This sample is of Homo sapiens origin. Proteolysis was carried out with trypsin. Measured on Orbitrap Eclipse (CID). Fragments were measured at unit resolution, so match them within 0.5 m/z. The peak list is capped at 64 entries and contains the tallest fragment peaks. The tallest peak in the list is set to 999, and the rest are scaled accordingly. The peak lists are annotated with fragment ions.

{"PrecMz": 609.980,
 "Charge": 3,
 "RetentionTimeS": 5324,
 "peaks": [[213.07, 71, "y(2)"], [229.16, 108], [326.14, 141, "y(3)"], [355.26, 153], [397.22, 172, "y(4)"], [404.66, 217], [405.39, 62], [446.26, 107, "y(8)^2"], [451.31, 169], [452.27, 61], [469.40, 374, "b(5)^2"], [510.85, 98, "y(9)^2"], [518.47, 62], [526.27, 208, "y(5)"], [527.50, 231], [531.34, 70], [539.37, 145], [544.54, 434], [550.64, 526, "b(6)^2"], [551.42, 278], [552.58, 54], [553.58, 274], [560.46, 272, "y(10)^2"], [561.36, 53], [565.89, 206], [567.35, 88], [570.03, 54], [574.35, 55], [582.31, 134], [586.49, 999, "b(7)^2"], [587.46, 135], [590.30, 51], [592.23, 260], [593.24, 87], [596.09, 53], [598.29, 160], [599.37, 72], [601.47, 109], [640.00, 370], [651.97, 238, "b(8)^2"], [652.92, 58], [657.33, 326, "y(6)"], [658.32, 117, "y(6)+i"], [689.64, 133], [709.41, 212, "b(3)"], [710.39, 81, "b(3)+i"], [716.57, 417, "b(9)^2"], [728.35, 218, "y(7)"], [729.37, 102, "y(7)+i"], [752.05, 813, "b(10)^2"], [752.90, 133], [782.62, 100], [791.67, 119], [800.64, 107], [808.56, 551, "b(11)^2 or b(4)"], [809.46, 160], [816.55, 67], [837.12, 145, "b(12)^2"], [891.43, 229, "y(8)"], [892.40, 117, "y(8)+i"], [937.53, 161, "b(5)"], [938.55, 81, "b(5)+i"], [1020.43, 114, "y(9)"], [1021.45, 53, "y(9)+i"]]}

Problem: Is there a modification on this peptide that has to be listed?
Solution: Yes, this peptide has a TMTpro tag on the N-terminus.

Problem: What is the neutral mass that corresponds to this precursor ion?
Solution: 1826.918 Da, i.e. (m/z − 1.00728) × 3.

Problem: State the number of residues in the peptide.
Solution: Number of residues: 13.

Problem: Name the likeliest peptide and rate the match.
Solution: (+304.21)-LYQVEYAMEAIGH
Estimated confidence: very high

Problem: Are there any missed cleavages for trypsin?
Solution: Missed cleavages: none.

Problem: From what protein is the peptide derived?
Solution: Proteasome subunit alpha type-4 (PSMA4, P25789), residues 18 to 30.

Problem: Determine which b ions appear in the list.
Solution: b3, b5, b6, b7, b8, b9, b10 and b12.